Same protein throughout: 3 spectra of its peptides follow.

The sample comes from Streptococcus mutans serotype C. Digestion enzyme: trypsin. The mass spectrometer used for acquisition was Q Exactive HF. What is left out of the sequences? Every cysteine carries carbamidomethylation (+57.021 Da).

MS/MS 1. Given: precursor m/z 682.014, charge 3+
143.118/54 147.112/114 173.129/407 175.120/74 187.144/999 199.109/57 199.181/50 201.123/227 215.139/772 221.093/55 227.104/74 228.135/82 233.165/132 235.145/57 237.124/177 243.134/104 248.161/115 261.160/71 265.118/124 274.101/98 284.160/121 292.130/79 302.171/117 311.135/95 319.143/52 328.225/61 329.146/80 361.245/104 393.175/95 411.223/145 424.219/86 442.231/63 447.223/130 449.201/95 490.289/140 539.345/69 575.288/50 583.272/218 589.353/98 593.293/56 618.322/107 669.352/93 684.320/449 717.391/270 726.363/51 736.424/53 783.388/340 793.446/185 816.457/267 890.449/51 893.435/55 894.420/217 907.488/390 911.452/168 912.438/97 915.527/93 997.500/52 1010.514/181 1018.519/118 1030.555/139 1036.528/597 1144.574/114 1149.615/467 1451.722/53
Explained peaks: 147.11 y1; 173.13 a2; 201.12 b2; 248.16 y2; 274.10 int(TGD); 284.16 b3-H2O; 302.17 b3; 329.15 int(PSGS); 393.18 int(TYQ); 411.22 y3; 442.23 int(PSGSI); 447.22 b4-H2O; 575.29 b5-H2O; 583.27 y5; 593.29 b5; 684.32 y6; 783.39 y7; 893.44 y8-H2O; 894.42 y8-NH3; 911.45 y8; 1010.51 y9
Suggested sequence: SITYQPSGSIVQVTGDYTK
Probability correct: 0.99
Another precursor seems to contribute: TLIENGFVETIK [z=2] - 215.14 b2; 328.23 b3; 361.25 y3; 490.29 y4; 589.35 y5; 736.42 y6; 793.45 y7; 907.49 y8; 1036.53 y9; 1149.62 y10

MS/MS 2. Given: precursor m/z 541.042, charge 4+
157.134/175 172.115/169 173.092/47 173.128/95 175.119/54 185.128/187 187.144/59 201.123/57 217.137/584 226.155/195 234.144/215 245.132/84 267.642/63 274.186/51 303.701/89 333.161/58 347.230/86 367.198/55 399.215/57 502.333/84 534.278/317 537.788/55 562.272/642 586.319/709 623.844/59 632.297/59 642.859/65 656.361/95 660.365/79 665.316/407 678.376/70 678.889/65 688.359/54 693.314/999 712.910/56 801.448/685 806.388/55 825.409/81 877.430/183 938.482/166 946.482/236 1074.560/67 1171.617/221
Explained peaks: 157.13 int(IA-CO); 173.13 int(LS-CO); 185.13 int(IA); 201.12 int(LS); 217.14 int(MI-CO); 226.16 int(PK); 234.14 y2; 245.13 int(MI); 347.23 y3; 399.22 b5; 534.28 a6; 537.79 y9(2+); 562.27 b6; 586.32 y10(2+); 642.86 y11(2+); 665.32 a7; 678.38 y12(2+); 693.31 b7; 806.39 b8; 877.43 b9; 946.48 y8; 1074.56 y9; 1171.62 y10
Suggested sequence: GRAGGYMIALPKEDQNLLSK
Probability correct: 0.99

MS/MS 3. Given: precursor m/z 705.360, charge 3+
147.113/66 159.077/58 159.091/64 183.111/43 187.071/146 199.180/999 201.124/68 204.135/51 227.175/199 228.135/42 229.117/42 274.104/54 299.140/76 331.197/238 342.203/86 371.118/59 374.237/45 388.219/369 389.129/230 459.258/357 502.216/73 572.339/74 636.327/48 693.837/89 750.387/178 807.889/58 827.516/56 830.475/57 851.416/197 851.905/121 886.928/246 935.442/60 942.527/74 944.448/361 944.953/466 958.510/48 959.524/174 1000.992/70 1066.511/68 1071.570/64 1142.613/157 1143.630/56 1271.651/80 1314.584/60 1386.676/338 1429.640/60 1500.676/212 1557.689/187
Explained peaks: 147.11 y1; 159.08 int(AS); 187.07 int(DA); 199.18 a2; 201.12 int(ID-CO); 227.18 b2; 229.12 int(ID); 274.10 int(DAS); 331.20 y3; 342.20 b3; 388.22 y4; 389.13 int(DASD); 459.26 y5; 572.34 y6; 636.33 y12(2+); 693.84 y13(2+); 750.39 y14(2+); 807.89 y15(2+); 827.52 y8; 851.42 y16(2+); 886.93 y17(2+); 935.44 y18-H2O(2+); 942.53 y9; 944.45 y18(2+); 944.95 y18(2+) 13C; 1000.99 y19(2+); 1071.57 y10; 1142.61 y11; 1271.65 y12; 1386.68 y13
Suggested sequence: IIDASDIDEAEDRVIAGPSK
Probability correct: 0.99

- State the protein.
  ATP-dependent zinc metalloprotease FtsH (ftsH, A0AAX1K1F0).

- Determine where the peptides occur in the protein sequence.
  SITYQPSGSIVQVTGDYTK (57-75), IIDASDIDEAEDRVIAGPSK (413-432), GRAGGYMIALPKEDQNLLSK (474-493).

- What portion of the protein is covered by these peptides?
  Covered: 59 of 656 residues = 9%.